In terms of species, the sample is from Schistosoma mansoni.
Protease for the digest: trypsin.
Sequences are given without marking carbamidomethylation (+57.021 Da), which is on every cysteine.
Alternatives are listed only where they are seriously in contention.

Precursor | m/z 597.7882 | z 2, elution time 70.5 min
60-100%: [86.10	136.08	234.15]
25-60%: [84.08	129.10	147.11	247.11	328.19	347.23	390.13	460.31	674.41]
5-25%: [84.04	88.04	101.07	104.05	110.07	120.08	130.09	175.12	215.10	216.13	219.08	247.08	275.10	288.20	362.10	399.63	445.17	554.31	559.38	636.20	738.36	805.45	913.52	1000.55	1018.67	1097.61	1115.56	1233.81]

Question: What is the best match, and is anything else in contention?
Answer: (-17.03)-QYDMDVLLSK (99%)

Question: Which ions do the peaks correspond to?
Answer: 147.11 y1 | 234.15 y2 | 347.23 y3 | 460.31 y4 | 559.38 y5 | 674.41 y6 | 805.45 y7 | 275.10 b2 | 390.13 b3 | 636.20 b5 | 129.10 y1-H2O | 130.09 y1-NH3 | 216.13 y2-H2O | 84.04 a1 | 247.11 a2 | 215.10 int DV | 219.08 int DM-CO | 247.08 int DM | 328.19 int DVL | 362.10 int DMD | 84.08 immonium K-NH3 | 86.10 immonium L/I | 88.04 immonium D | 101.07 immonium Q | 104.05 immonium M | 136.08 immonium Y

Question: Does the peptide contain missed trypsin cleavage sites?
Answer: There are none.

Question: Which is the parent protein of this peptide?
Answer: Putative thioredoxin-like protein (G4VMK4), residues 132 to 141.

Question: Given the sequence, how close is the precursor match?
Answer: Calculated m/z: 597.7892; error: -1.7 ppm.